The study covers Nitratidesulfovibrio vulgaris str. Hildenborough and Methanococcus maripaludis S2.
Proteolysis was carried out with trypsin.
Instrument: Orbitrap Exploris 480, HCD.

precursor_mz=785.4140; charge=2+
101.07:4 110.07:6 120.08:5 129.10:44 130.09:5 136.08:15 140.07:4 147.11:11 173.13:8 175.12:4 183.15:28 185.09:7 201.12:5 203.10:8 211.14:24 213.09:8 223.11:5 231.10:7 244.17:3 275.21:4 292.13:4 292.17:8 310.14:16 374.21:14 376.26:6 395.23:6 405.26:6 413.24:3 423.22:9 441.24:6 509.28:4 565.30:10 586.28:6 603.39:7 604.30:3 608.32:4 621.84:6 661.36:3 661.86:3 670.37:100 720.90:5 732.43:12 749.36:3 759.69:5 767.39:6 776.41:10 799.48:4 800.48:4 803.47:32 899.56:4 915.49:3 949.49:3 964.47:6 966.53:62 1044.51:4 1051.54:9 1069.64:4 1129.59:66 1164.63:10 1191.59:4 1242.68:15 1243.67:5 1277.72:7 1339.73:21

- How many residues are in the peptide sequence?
  Its length is 13 residues.

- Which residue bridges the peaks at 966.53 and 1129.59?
  For a gap of 163.06, the match is tyrosine (Y), with residue mass 163.06.

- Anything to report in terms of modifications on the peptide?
  None to report.

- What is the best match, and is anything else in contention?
  ETPLYYAENLTKK - 99%

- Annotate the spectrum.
  y11^2 670.37, y9 1129.59, y8 966.53, y1-18 129.10, y7 803.47, internal-PL-28 183.15, internal-PL 211.14, y11 1339.73, b3-18 310.14, y10 1242.68, immonium Y 136.08, internal-PLY 374.21, y6 732.43, y1 147.11, precursor-18^2 776.41, y9^2 565.30, b4-18 423.22, a2 203.10, b2-18 213.09, b2 231.10, y5 603.39, b4 441.24, y10^2 621.84, y3 376.26, y12^2 720.90, y1-17 130.09, y2 275.21, b6-18 749.36, a4 413.24, y11-17^2 661.86, b5 604.30, y11-18^2 661.36

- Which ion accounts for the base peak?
  m/z 670.37 is assigned as y11^2, that is, the last 11 residues (PLYYAENLTKK), charge 2+.